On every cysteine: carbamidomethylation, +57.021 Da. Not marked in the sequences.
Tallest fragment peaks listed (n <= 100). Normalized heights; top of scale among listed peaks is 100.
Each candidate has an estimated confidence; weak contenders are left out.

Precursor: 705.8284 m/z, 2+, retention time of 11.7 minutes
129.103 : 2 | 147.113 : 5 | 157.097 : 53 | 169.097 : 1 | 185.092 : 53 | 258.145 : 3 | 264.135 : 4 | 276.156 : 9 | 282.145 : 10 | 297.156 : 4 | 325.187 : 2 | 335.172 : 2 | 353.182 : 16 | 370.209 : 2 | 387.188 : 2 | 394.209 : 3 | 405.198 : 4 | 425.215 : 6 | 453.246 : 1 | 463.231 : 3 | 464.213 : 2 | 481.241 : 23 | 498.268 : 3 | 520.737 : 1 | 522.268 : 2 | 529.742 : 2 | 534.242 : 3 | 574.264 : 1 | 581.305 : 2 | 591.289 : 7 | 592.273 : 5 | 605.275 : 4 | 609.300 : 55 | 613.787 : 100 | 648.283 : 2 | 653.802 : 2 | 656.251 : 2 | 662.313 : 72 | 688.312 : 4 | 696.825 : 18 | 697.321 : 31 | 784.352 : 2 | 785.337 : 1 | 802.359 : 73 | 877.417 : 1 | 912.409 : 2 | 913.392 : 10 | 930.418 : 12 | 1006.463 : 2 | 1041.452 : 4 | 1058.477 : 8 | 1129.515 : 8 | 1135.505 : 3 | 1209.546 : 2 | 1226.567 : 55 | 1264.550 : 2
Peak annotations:
147.113	y1
276.156	y2
405.198	y3
534.242	y4
648.283	y5
802.359	y7
930.418	y8
1058.477	y9
529.742	y9++
1129.515	y10
1226.567	y11
613.787	y11++
662.313	y12++
185.092	b2
282.145	b3
353.182	b4
481.241	b5
609.300	b6
877.417	b9
1006.463	b10
1135.505	b11
1264.550	b12
129.103	y1-H2O
258.145	y2-H2O
387.188	y3-H2O
784.352	y7-H2O
785.337	y7-NH3
912.409	y8-H2O
913.392	y8-NH3
1041.452	y9-NH3
520.737	y9-H2O++
1209.546	y11-NH3
605.275	y11-NH3++
653.802	y12-NH3++
264.135	b3-H2O
335.172	b4-H2O
463.231	b5-H2O
464.213	b5-NH3
591.289	b6-H2O
592.273	b6-NH3
157.097	a2
325.187	a4
453.246	a5
581.305	a6
696.825	precursor-H2O++
697.321	precursor-NH3++
169.097	int(PA)
297.156	int(PAQ)
394.209	int(PPAQ)
425.215	int(PAQQ)
522.268	int(PPAQQ)
656.251	int(PGNEEE)
Assignment: SPPAQQPGNEEEK (near certain)
Precursor error: -0.0 ppm | Matched intensity: 99% | Cleavages seen: 11 of 12 | Stretches of unproven order: P7-G8

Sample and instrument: Experimental condition: run type: standard. Fragmentation used: HCD. Material: synthetic peptides.